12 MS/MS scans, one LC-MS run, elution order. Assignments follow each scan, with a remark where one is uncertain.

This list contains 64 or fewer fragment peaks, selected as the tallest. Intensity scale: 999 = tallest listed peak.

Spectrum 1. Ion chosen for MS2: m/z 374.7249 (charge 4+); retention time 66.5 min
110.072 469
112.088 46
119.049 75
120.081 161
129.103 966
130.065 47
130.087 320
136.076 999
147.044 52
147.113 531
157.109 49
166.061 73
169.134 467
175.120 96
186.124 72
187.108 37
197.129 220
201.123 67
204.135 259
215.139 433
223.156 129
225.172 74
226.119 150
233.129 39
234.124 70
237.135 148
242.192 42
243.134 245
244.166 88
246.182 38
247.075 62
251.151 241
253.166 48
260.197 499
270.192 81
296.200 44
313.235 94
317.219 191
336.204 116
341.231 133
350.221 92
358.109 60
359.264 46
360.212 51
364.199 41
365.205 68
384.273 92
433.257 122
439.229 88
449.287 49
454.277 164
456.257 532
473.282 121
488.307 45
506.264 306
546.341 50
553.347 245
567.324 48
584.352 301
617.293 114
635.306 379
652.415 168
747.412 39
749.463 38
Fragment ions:
147.113	y1 +K
204.135	y2 +G
317.219	y3 +I
454.277	y4 +H
553.347	y5 +V
652.415	y6 +V
749.463	y7 +P
270.192	b2 +RL
341.231	b3 +A
456.257	b4 +D
584.352	b5 +K
747.412	b6 +Y
129.103	y1-H2O
130.087	y1-NH3
186.124	y2-H2O
187.108	y2-NH3
253.166	b2-NH3
439.229	b4-NH3
567.324	b5-NH3
365.205	b6-H2O++
313.235	a3
169.134	internal PV-CO
197.129	internal PV
223.156	internal HI-CO
237.135	internal VH
251.151	internal HI
296.200	internal PVV
336.204	internal VVH
350.221	internal VHI
433.257	internal PVVH
449.287	internal VVHI
546.341	internal PVVHI
110.072	Imm-H
112.088	Imm-R-NH3
136.076	Imm-Y
Interpretation: RLADKYPVVHIGK (very high)
Formula: C69H114N20O17
Cleavages seen: 11 of 12
Residues whose order the peaks leave open: R1-L2

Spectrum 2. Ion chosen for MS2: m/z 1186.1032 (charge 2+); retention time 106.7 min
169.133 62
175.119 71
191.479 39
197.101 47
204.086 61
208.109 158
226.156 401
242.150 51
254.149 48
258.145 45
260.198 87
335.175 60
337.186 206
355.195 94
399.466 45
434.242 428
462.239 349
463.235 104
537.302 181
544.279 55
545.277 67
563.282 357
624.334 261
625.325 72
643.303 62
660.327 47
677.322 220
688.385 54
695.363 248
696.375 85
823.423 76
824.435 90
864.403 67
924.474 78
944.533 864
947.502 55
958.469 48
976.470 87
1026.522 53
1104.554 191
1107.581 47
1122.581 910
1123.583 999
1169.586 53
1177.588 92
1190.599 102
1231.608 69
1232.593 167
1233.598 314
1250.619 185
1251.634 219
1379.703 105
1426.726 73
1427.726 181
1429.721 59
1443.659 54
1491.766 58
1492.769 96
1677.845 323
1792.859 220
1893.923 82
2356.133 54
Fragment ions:
260.198	y2 +IK
537.302	y5 +GGY
624.334	y6 +S
695.363	y7 +A
823.423	y9 +GA
924.474	y10 +T
1122.581	y12 +PT
1250.619	y13 +Q
1491.766	y15 +LQ
1677.845	y17 +GQ(deam)
1233.598	y13-NH3
208.109	b2-H2O
462.239	b5-NH3
563.282	b6-NH3
677.322	b7-NH3
976.470	b10-NH3
1104.554	b11-NH3
1231.608	b12-H2O
1232.593	b12-NH3
1429.721	b14-H2O
1177.588	p-NH3++
242.150	internal LQ
254.149	internal GPV
355.195	internal GPVT
1123.583	y12 isotope
1492.769	y15 isotope
Interpretation: QPGPVTNGQ(deam)LQQPTTGAASGGYIK (moderate); QPGPVTN(deam)GQLQQPTTGAASGGYIK (very low); QPGPVTNGQLQ(deam)QPTTGAASGGYIK (very low); QPGPVTNGQLQQ(deam)PTTGAASGGYIK (very low)

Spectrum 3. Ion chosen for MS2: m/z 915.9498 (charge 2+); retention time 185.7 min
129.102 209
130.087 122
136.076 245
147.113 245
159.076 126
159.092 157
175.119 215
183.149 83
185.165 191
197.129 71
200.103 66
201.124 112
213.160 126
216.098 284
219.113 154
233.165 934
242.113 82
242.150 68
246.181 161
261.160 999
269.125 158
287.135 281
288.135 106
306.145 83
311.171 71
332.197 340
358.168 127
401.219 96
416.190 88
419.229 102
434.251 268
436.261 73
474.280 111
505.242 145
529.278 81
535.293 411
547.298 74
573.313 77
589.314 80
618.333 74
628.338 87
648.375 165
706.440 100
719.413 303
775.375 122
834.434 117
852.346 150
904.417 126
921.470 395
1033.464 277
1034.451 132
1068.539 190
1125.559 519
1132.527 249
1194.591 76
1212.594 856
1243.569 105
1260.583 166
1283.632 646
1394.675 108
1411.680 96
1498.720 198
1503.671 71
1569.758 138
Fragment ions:
147.113	y1 +K
246.181	y2 +V
535.293	y5 +TGM
648.375	y6 +L
719.413	y7 +A
834.434	y8 +D
921.470	y9 +S
1068.539	y10 +F
1125.559	y11 +G
1212.594	y12 +S
1283.632	y13 +A
1411.680	y14 +Q
1498.720	y15 +S
1569.758	y16 +A
261.160	b2 +IF
332.197	b3 +A
419.229	b4 +S
129.102	y1-H2O
130.087	y1-NH3
1194.591	y12-H2O
1394.675	y14-NH3
401.219	b4-H2O
529.278	b5-H2O
233.165	a2
159.076	internal AS
200.103	internal QA
216.098	internal SQ
219.113	internal FA
269.125	internal ASQ-H2O
287.135	internal ASQ
288.135	internal FAS-H2O
306.145	internal FAS
Interpretation: IFASQASGFSDALTGMVK via the M+1 peak (high)
Formula: C81H128N20O26S
Cleavages seen: 14 of 17
Residues whose order the peaks leave open: I1-F2, T14-M16

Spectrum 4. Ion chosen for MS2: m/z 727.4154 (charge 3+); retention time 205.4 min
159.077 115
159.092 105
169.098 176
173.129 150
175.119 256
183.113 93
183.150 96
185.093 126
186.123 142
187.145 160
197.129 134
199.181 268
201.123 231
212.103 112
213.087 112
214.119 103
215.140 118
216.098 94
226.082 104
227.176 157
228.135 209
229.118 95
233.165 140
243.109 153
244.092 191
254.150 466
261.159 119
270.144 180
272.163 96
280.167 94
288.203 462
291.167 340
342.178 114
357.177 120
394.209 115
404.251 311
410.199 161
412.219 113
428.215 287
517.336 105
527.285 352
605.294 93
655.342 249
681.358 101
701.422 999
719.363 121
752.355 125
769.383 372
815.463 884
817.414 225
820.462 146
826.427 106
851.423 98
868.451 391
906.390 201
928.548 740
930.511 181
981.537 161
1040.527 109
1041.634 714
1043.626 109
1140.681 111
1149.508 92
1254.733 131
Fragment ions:
291.167	y3 +GSK
404.251	y4 +I
517.336	y5 +L
701.422	y7 +PS
815.463	y8 +N
928.548	y9 +I
1041.634	y10 +L
1254.733	y12 +NV
159.077	b2 +AS
272.163	b3 +I
254.150	b3-H2O
681.358	b8-H2O
270.144	internal PAT
342.178	internal VQN
357.177	internal PATS
412.219	internal INPS
428.215	internal PATSA
527.285	internal PATSAV
Interpretation: ASIPATSAVQNVLINPSLIGSK (very high)
Formula: C96H166N26O31
Cleavages seen: 10 of 21
Residues whose order the peaks leave open: A1-S2, P4-Q10, N11-V12, P16-S17, G20-K22

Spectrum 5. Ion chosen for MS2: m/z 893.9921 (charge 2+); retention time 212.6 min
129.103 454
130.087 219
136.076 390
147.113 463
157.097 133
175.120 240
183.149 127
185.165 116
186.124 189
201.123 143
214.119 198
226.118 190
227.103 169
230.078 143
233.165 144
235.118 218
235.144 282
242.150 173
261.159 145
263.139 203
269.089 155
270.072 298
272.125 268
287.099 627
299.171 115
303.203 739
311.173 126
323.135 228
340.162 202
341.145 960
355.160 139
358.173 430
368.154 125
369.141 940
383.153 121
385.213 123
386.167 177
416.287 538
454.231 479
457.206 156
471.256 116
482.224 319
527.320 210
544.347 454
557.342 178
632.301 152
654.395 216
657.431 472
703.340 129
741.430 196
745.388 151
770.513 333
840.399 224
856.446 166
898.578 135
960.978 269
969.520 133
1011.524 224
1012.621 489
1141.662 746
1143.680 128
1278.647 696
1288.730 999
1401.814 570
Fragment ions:
147.113	y1 +K
303.203	y3 +GV
416.287	y4 +I
544.347	y5 +Q
657.431	y6 +L
770.513	y7 +L
898.578	y8 +Q
1012.621	y9 +N
1141.662	y10 +E
1288.730	y11 +F
1401.814	y12 +L
230.078	b2 +NN(deam)
287.099	b3 +G
386.167	b4 +V
129.103	y1-H2O
130.087	y1-NH3
527.320	y5-NH3
269.089	b3-H2O
270.072	b3-NH3
368.154	b4-H2O
369.141	b4-NH3
482.224	b5-NH3
358.173	a4
157.097	internal GV
233.165	internal LF-CO
242.150	internal QL
261.159	internal LF
272.125	internal N(deam)GV
299.171	internal QIG
Interpretation: NN(deam)GVLFENQLLQIGVK (very high)
Formula: C80H131N21O25
Cleavages seen: 13 of 15
Residues whose order the peaks leave open: N1-N2, G14-V15

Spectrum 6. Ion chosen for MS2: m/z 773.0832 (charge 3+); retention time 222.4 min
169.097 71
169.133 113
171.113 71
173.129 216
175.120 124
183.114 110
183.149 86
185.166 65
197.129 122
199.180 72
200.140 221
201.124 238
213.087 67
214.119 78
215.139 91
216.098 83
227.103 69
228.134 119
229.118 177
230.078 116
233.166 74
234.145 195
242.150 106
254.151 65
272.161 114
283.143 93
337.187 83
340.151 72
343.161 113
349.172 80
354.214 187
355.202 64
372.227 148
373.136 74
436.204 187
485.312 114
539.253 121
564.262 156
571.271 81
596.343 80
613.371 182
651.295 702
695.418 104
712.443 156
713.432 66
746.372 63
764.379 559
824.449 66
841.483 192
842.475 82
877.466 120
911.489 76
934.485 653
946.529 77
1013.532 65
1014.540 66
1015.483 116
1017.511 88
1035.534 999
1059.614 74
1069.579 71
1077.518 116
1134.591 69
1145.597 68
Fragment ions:
234.145	y2 +SK
349.172	y3 +D
436.204	y4 +S
564.262	y5 +Q
651.295	y6 +S
764.379	y7 +L
877.466	y8 +L
934.485	y9 +G
1035.534	y10 +T
1134.591	y11 +V
372.227	b3 +(carb)-VTK
485.312	b4 +L
613.371	b5 +Q
712.443	b6 +V
841.483	b7 +E
1069.579	b9 +LD
746.372	y7-H2O
1017.511	y10-H2O
354.214	b3-H2O
355.202	b3-NH3
596.343	b5-NH3
695.418	b6-NH3
824.449	b7-NH3
171.113	internal GL
173.129	internal VT-CO
183.114	internal VT-H2O
200.140	internal QV-CO
201.124	internal VT
214.119	internal NV
216.098	internal SQ
228.134	internal QV
229.118	internal VE
230.078	internal DN
242.150	internal LQ
254.151	internal TGL-H2O
272.161	internal TGL
343.161	internal LDN
Interpretation: (carb)-VTKLQVELDNVTGLLSQSDSK (high); VTK(carb)LQVELDNVTGLLSQSDSK (very low)
Formula: C98H169N27O37
Cleavages seen: 16 of 20
Residues whose order the peaks leave open: V1-K3, L8-D9, S20-K21

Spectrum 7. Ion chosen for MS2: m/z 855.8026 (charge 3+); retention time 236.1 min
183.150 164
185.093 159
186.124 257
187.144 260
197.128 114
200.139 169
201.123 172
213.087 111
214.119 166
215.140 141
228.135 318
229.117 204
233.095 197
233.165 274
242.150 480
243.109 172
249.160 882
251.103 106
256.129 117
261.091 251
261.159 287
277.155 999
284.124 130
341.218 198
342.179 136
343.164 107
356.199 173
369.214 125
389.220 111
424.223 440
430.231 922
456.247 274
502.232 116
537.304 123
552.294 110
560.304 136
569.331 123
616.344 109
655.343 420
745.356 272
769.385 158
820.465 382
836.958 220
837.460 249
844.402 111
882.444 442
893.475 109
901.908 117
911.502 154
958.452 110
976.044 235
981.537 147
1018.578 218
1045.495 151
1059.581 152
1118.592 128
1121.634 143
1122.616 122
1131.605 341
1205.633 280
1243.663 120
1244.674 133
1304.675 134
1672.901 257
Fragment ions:
430.231	y4
655.343	y6 +PQ
769.385	y7 +N
981.537	y9 +VL
1118.592	y10 +H
1205.633	y11 +S
1672.901	y16
836.958	y16++
277.155	b2 +YL
424.223	b3 +F
537.304	b4 +L
1243.663	b11-NH3
1059.581	b19-NH3++
249.160	a2
256.129	internal PSA
284.124	internal PGE
369.214	internal LPSA
389.220	internal FLQ
837.460	y16++ isotope
1244.674	b11-NH3 isotope
Interpretation: YLFLQNLPSALVSHVLNPQPGEK via the M+1 peak (moderate); YLFLQN(deam)LPSALVSHVLNPQPGEK (very low)

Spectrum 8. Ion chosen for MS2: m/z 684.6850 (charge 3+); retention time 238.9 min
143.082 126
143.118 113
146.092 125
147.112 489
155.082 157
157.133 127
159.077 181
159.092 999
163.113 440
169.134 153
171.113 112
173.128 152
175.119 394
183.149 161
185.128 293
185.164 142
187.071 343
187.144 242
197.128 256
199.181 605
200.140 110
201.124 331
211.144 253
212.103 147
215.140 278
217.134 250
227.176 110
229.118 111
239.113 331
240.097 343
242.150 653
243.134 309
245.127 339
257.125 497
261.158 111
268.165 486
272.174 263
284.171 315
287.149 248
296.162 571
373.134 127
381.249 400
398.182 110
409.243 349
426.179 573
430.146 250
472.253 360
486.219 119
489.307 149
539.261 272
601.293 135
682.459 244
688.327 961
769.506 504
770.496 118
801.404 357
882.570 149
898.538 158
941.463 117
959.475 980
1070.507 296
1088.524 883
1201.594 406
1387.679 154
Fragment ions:
147.112	y1 +K
284.171	y2 +H
472.253	y4 +ST
601.293	y5 +E
688.327	y6 +S
801.404	y7 +L
959.475	y9 +GT
1088.524	y10 +E
1201.594	y11 +L
1387.679	y12 +W
296.162	b3 +(pyro)-QAI
409.243	b4 +I
941.463	y9-H2O
1070.507	y10-H2O
155.082	a2
268.165	a3
381.249	a4
157.133	internal AI-CO
159.077	internal GT
173.128	internal LS-CO
185.128	internal AI
187.071	internal EG
187.144	internal TL-CO
197.128	internal TL-H2O
199.181	internal II-CO
201.124	internal LS
215.140	internal TL
227.176	internal II
239.113	internal TH
242.150	internal IQ
243.134	internal LE
257.125	internal QQ
159.092	Imm-W
Interpretation: (pyro)-QAIIQQWLEGTLSESTHK (very high)
Formula: C91H142N24O30
Cleavages seen: 12 of 17
Residues whose order the peaks leave open: Q1-I3, G10-T11, S15-T16

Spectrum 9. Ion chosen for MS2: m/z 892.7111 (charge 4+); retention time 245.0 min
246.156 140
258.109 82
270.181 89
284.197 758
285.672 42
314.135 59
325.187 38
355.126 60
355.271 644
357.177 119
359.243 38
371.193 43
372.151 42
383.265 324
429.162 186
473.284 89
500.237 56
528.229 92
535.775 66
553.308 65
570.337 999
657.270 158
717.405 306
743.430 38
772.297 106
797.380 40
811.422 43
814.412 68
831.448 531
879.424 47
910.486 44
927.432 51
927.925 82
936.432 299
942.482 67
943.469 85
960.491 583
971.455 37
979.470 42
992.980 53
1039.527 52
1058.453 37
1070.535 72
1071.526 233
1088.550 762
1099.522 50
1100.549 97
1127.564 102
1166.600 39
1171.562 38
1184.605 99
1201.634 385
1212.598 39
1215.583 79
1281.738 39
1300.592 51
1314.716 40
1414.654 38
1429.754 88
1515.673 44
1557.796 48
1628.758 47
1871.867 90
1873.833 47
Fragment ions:
246.156	y2 +AR
359.243	y3 +L
473.284	y4 +N
570.337	y5 +P
285.672	y5++
717.405	y6 +F
831.448	y7 +N
960.491	y8 +E
1088.550	y9 +Q
1201.634	y10 +I
1314.716	y11 +I
1429.754	y12 +D
1557.796	y13 +Q
284.197	b3 +LIG
383.265	b4 +V
811.422	b8
910.486	b9 +V
1039.527	b10 +E
1127.564	b21++
553.308	y5-NH3
942.482	y8-H2O
943.469	y8-NH3
1070.535	y9-H2O
1071.526	y9-NH3
535.775	y9-H2O++
1184.605	y10-NH3
355.271	a4
258.109	internal QE
270.181	internal IGV
314.135	internal PES
325.187	internal PNL
357.177	internal LEN
371.193	internal IQE
372.151	internal QEN
429.162	internal PESD
528.229	internal PESDV
657.270	internal PESDVE
Interpretation: LIGVPESDVEN(deam)GTKLENTLQDIIQENFPNLAR (moderate); LIGVPESDVENGTKLEN(deam)TLQDIIQENFPNLAR (very low)

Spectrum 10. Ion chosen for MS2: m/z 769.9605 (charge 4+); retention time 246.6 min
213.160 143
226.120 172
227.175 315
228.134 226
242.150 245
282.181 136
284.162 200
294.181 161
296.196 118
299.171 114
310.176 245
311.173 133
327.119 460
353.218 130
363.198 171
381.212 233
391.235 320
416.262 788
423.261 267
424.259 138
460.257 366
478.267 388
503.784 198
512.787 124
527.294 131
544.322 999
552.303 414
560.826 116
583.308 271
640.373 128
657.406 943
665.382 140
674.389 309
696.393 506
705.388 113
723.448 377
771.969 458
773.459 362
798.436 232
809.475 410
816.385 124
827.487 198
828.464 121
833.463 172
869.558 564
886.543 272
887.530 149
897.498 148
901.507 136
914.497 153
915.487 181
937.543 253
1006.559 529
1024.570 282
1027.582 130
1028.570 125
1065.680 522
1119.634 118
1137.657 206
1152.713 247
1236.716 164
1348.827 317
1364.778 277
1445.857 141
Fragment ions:
416.262	y4
544.322	y5 +Q
657.406	y6 +I
869.558	y8 +VL
1065.680	y10 +PV
1152.713	y11 +S
1348.827	y13 +PV
723.448	y14++ +P
771.969	y15++ +P
527.294	y5-NH3
640.373	y6-NH3
827.487	y16-NH3++
242.150	internal GAI
284.162	internal PVS
294.181	internal VPP
296.196	internal PVV
299.171	internal IQG
381.212	internal VPPS
391.235	internal PPPV
478.267	internal PPPVS
583.308	internal PPSTTV
Interpretation: AVPPSTTVLLQSLVQPPPVSPVVLIQGAIR (high)
Formula: C142H242N36O39
Cleavages seen: 9 of 29
Residues whose order the peaks leave open: A1-Q15, P18-V19, P21-V22, V23-L24, G27-R30

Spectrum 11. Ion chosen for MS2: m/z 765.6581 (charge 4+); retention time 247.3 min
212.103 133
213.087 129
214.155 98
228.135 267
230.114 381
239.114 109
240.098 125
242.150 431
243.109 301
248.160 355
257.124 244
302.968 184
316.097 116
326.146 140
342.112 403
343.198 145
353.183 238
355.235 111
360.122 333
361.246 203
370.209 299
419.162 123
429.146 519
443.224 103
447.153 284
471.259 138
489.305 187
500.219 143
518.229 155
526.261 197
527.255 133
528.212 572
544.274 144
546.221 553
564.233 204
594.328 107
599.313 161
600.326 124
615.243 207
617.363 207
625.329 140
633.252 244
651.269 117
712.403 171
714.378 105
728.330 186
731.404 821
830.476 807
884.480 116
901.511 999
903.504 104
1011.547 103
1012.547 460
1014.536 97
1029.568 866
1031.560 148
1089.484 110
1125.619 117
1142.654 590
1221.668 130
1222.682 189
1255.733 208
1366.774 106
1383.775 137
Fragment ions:
248.160	y2 +TK
361.246	y3 +L
489.305	y4 +Q
617.363	y5 +Q
731.404	y6 +N
830.476	y7 +V
901.511	y8 +A
1029.568	y9 +Q
1142.654	y10 +L
1255.733	y11 +L
564.233	b5
651.269	b6 +S
714.378	y6-NH3
884.480	y8-NH3
1011.547	y9-H2O
1012.547	y9-NH3
1125.619	y10-NH3
1366.774	y12-NH3
213.087	b2-H2O
360.122	b3-H2O
447.153	b4-H2O
546.221	b5-H2O
633.252	b6-H2O
1089.484	b10-H2O
212.103	internal QT-H2O
214.155	internal QL-CO
228.135	internal LN
230.114	internal QT
242.150	internal QL
243.109	internal NQ
257.124	internal QQ
343.198	internal TQL
355.235	internal QLL
370.209	internal QLQ
443.224	internal SLNQ
471.259	internal TQLQ
Interpretation: ETM(ox)SVSLNQTVTQLQQLLQAVNQQLTK (very high)
Formula: C129H223N37O46S
Cleavages seen: 12 of 26
Residues whose order the peaks leave open: E1-V5, L7-Q16, T26-K27

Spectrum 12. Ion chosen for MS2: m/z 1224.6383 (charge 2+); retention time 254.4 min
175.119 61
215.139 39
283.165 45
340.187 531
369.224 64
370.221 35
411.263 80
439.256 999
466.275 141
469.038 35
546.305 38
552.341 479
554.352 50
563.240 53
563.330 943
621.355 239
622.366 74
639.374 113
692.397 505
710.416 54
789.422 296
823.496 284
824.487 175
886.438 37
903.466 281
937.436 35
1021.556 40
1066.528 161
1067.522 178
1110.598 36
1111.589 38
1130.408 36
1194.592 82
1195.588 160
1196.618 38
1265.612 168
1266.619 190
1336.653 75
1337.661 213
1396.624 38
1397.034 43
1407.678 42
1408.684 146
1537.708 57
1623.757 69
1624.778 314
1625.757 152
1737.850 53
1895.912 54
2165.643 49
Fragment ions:
175.119	y1 +R
369.224	y3 +PP
466.275	y4 +P
563.330	y5 +P
789.422	y7 +PE
903.466	y8 +N
1066.528	y9 +Y
1195.588	y10 +Q(deam)
1266.619	y11 +A
1337.661	y12 +A
1408.684	y13 +A
1537.708	y14 +E
1624.778	y15 +S
1737.850	y16 +I
1895.912	y18 +SA
546.305	y5-NH3
886.438	y8-NH3
Interpretation: ILGGVISAISEAAAQ(deam)YNPEPPPPR (high)
Formula: C110H174N28O35
Cleavages seen: 15 of 23
Residues whose order the peaks leave open: I1-I6, S7-A8, P18-E19

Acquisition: This one is from Homo sapiens. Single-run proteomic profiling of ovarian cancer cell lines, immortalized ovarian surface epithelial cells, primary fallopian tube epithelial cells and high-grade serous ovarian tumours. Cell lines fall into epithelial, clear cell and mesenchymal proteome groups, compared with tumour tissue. Sample details: material: cell line; strain: COV318. enzyme=trypsin. Spectra were acquired by HCD fragmentation.